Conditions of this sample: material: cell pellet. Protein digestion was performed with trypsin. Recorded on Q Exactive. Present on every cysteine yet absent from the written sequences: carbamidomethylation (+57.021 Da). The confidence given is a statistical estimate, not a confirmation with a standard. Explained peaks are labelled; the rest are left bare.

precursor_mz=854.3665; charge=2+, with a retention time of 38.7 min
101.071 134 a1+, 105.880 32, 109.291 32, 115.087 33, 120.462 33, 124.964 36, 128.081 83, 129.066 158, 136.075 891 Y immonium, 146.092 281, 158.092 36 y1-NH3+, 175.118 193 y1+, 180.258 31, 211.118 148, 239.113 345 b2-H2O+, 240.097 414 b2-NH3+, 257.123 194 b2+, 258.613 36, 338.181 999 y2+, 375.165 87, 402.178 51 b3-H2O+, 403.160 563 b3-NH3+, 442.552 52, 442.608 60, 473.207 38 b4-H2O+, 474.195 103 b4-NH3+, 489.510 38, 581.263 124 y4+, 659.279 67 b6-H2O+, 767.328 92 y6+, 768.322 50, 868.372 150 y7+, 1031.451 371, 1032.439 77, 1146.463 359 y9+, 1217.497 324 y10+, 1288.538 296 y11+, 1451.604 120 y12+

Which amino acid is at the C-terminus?
Arginine (R)

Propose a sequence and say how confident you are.
QQYAADYTGEQDYR [99%]

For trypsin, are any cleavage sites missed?
The peptide contains none.